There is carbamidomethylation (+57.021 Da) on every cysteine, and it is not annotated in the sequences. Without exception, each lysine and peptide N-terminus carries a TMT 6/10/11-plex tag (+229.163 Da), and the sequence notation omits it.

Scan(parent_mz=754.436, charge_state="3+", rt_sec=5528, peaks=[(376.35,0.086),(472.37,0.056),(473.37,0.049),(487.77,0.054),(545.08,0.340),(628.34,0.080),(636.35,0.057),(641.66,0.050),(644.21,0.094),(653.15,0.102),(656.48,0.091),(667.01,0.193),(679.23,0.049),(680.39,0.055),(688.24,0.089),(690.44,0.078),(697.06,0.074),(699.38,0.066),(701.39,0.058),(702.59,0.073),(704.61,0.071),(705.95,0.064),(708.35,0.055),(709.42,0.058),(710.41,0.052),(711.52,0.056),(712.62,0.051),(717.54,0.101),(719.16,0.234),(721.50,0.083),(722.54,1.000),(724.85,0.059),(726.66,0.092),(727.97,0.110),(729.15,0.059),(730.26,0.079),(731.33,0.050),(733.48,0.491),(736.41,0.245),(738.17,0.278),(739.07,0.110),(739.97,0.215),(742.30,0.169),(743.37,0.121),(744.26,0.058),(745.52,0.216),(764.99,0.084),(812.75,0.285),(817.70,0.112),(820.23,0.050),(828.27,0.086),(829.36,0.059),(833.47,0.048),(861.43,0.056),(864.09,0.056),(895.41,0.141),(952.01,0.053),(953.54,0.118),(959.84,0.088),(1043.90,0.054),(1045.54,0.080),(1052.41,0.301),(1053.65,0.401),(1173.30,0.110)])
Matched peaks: 376.35 -> y1 +K | 733.48 -> y2 +K | 545.08 -> y5++ +NLQ | 653.15 -> y7++ +TD | 717.54 -> y8++ +E | 817.70 -> y10++ +AE | 895.41 -> y12++ +GV | 959.84 -> y13++ +E | 472.37 -> b2 +LE | 628.34 -> b4 +GV | 699.38 -> b5 +A | 828.27 -> b6 +E | 764.99 -> b12++ | 644.21 -> b10++ or y7-H2O++ | 829.36 -> b6 M+1
Best match: LEGVAEETDNLQKK, probability 99%
Modified residues: only the fixed ones
Elemental formula: C90[13C]12H172N21[15N]3O32
Matched intensity: 24%
Bonds covered: 9 of 13
Stretches of unproven order: G3-V4, T8-D9, N10-Q12

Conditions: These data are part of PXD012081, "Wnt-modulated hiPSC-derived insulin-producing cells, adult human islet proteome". The sample was sourced from Homo sapiens. Sample details: run type: fraction series; material: hiPSC-derived pancreatic endocrine cells and adult pancreatic islets (mixed in TMT pool); extract: basic pH reversed-phase peptide fraction. Proteolysis was carried out with trypsin. Acquisition: CID on Orbitrap Fusion. The fragment scans are low resolution (about ±0.5 m/z).